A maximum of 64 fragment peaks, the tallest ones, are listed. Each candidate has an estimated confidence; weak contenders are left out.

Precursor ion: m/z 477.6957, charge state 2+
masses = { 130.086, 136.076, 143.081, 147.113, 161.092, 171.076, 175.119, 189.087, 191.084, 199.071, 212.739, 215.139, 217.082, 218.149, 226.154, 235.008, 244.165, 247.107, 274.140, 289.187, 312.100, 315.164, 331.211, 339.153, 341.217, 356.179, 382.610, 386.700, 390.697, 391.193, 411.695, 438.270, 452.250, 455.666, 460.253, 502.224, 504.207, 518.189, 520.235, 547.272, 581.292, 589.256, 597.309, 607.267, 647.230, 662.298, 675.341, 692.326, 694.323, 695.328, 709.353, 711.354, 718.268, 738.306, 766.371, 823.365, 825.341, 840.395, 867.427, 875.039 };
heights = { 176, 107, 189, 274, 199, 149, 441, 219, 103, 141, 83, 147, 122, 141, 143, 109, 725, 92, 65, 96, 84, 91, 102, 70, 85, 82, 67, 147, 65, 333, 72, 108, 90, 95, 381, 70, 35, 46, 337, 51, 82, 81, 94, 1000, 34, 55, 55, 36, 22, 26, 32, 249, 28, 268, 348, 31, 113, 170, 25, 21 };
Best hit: ESMSETDR, 99%
Mass error: +0.9 ppm | Bond coverage: 6 of 7 | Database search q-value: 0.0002
What each peak is:
175.119	y1
391.193	y3
520.235	y4
607.267	y5
738.306	y6
825.341	y7
217.082	b2
502.224	y4-18
589.256	y5-18
199.071	b2-18
647.230	b6-18
189.087	a2
Probably co-isolated: IENHEGVR/2 at m/z 477.24, with y3 331.211, y4 460.253, y5 597.309, y6 711.354, y7 840.395

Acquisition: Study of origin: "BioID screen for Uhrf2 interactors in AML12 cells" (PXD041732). Organism(s): Mus musculus. Recorded for this sample: strain: AML12; material: hepatocyte cell line cells; genotype: doxycycline-inducible Uhrf2-BioID; treatment: doxycycline + MG-132; dose: doxycycline 10 ug/ml, MG-132 5 uM; medium: DMEM, 10% FBS, 1% penicillin/streptomycin, 50 uM biotin; extract: streptavidin pull-down of biotinylated proteins. Proteolytic enzyme: trypsin. Mass spectrometer: Q Exactive HF.